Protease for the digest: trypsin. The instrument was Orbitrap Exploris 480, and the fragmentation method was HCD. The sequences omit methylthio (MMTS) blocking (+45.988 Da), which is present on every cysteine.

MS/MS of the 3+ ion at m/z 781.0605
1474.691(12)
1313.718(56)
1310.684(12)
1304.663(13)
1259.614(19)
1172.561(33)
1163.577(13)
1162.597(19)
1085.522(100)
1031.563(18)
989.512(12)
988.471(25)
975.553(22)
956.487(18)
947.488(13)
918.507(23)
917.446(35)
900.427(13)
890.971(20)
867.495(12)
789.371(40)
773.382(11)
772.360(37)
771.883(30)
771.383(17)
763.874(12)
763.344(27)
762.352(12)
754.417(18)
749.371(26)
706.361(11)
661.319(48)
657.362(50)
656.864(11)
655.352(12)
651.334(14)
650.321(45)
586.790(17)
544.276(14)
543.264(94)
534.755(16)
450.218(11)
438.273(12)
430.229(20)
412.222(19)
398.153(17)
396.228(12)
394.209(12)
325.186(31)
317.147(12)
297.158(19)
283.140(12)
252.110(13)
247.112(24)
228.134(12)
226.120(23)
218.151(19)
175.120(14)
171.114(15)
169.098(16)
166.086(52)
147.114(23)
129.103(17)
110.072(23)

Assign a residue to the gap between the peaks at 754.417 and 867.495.
Taking the difference yields 113.078, in agreement with leucine or isoleucine (L/I), residue mass 113.084.

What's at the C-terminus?
The residue is lysine (K).

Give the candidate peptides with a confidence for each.
LGSTAPQVLNTSSPAQQAENEAK
Match confidence: 99%

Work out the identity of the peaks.
147.114 y1+ | 218.151 y2+ | 661.319 y6+ | 789.371 y7+ | 917.446 y8+ | 988.471 y9+ | 1085.522 y10+ | 543.264 y10++ | 1172.561 y11+ | 586.790 y11++ | 1259.614 y12+ | 1474.691 y14+ | 956.487 y18++ | 171.114 b2+ | 430.229 b5+ | 655.352 b7+ | 754.417 b8+ | 867.495 b9+ | 129.103 y1-H2O+ | 772.360 y7-NH3+ | 900.427 y8-NH3+ | 450.218 y8-H2O++ | 534.755 y10-NH3++ | 947.488 y18-H2O++ | 412.222 b5-H2O+ | 169.098 int(AP) | 226.120 int(PQ) | 228.134 int(QV) | 297.158 int(APQ) | 317.147 int(GSTA) | 325.186 int(PQV) | 396.228 int(APQV) | 438.273 int(PQVL)

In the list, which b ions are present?
b2, b5, b7, b8 and b9.